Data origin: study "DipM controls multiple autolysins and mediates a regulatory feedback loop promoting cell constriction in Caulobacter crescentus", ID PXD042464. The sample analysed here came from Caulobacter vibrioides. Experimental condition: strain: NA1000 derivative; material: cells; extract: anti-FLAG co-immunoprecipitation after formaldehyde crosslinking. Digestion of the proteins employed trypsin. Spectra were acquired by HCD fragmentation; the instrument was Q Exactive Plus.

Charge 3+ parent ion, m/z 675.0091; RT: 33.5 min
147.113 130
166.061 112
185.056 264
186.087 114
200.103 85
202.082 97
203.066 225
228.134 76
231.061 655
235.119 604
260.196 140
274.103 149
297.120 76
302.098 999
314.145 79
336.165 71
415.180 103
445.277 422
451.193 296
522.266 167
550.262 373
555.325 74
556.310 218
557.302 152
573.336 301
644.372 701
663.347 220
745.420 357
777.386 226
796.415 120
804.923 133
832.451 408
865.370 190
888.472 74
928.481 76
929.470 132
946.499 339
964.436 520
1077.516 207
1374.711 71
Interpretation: DDAIPHTDVLNSTAQGQLK
Reliability: 99%
Molecular formula: C85H139N25O32
Explained intensity: 88%
Cleavages seen: 14 of 18
Protein match: UPF0335 protein CCNA_03428 (CCNA_03428, B8H4R9)
Organism: Caulobacter vibrioides
Precursor neutral mass: 2022.005 Da
Cleavage: one end was not made by the enzyme
Stretches of unproven order: P5-H6, T7-D8, G16-Q17
Ion assignments: b_3 (302.10), y_6 (644.37), b_2 (231.06), internal PH (235.12), b_9 (964.44), y_4 (445.28), y_8 (832.45), internal PHTDV (550.26), y_7 (745.42), y_9 (946.50), y_5 (573.34), internal PHTD (451.19), a_2 (203.07), internal PHTDVL (663.35), y_5-NH3 (556.31), b_10 (1077.52), b_8 (865.37), a_3 (274.10), y_2 (260.20), y_15^2 (804.92), y_9-NH3 (929.47), y_1 (147.11), internal QG (186.09), b_4 (415.18), internal NS (202.08), internal AQ (200.10), internal QGQ (314.15), internal LN (228.13), y_9-H2O (928.48), y_17-NH3^2 (888.47), y_13 (1374.71), internal PHT (336.17)